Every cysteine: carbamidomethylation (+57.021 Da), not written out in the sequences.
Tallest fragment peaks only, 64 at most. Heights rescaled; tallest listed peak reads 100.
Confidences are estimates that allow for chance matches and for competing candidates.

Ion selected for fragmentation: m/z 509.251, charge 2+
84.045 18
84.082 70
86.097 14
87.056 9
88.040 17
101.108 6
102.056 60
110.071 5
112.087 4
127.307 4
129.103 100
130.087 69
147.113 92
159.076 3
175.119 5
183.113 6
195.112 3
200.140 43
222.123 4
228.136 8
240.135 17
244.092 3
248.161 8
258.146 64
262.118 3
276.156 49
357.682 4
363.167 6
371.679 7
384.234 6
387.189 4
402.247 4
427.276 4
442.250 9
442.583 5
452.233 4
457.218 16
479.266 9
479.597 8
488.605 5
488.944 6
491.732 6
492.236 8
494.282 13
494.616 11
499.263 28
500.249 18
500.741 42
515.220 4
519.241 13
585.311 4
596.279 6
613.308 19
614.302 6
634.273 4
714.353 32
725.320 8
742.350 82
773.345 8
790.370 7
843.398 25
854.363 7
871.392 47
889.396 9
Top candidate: NIRDNEEK - 99%
Modified residues: none
Theoretical neutral mass: 1016.4887 Da
Bonds covered: 7 of 7
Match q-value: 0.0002
Neutral mass: 1016.487 Da
Residues the ladder does not order: none
Fragment annotation: 147.113 [y1] | 276.156 [y2] | 519.241 [y4] | 634.273 [y5] | 790.370 [y6] | 452.233 [y7^2+] | 228.136 [b2] | 384.234 [b3] | 499.263 [b4] | 613.308 [b5] | 742.350 [b6] | 371.679 [b6^2+] | 871.392 [b7] | 129.103 [y1-18] | 130.087 [y1-17] | 258.146 [y2-18] | 387.189 [y3-18] | 773.345 [y6-17] | 596.279 [b5-17] | 725.320 [b6-17] | 363.167 [b6-17^2+] | 854.363 [b7-17] | 87.056 [a1] | 200.140 [a2] | 585.311 [a5] | 714.353 [a6] | 843.398 [a7] | 500.249 [p-18^2+] | 500.741 [p-17^2+] | 244.092 [internal-NE] | 515.220 [internal-RDNE] | 84.045 [immonium E-18] | 84.082 [immonium K-17] | 86.097 [immonium L/I] | 88.040 [immonium D] | 101.108 [immonium K] | 102.056 [immonium E] | 112.087 [immonium R-17]

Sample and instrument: organism=Homo sapiens. The study maps proteins released by human myeloid cells undergoing TNF-induced apoptosis or necroptosis using label-free proteomics in time-course experiments. These runs are total proteomes of cells treated with vehicle, a caspase inhibitor, or TNF plus a SMAC mimetic for 1 to 7 hours. Sample details: treatment: vehicle (DMSO); time: 7 h; method: label-free. Proteolysis was carried out with trypsin. The peptide ions were fragmented by HCD.